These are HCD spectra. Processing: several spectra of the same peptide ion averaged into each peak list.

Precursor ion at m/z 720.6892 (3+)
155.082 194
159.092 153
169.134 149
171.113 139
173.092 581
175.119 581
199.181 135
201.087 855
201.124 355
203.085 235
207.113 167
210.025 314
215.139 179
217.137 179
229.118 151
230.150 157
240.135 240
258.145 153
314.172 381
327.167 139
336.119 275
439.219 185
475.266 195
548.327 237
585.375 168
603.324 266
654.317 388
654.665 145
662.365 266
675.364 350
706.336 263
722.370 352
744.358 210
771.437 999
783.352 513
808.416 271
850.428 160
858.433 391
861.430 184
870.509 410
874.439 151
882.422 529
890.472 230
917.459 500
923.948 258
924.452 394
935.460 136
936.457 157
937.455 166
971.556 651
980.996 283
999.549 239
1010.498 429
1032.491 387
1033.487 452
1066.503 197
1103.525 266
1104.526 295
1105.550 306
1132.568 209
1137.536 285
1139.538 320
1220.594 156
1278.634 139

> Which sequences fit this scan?
AELMTKAEFEKVESQYEK
Assignment confidence: almost certain

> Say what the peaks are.
  439.219 y3 +YEK
  654.317 y5 +SQ
  783.352 y6 +E
  882.422 y7 +V
  1010.498 y8 +K
  1139.538 y9 +E
  858.433 y14++
  923.948 y15++ +M
  201.087 b2 +AE
  314.172 b3 +L
  874.439 b8
  1278.634 b11 +FEK
  861.430 b15++
  258.145 y2-H2O
  173.092 a2
  924.452 y15++ isotope

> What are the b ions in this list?
b2, b3, b8, b11 and b15.

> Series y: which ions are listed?
y3, y5, y6, y7, y8, y9, y14 and y15.

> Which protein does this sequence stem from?
Uncharacterized protein YahO (yahO, P75694), residues 22 to 39.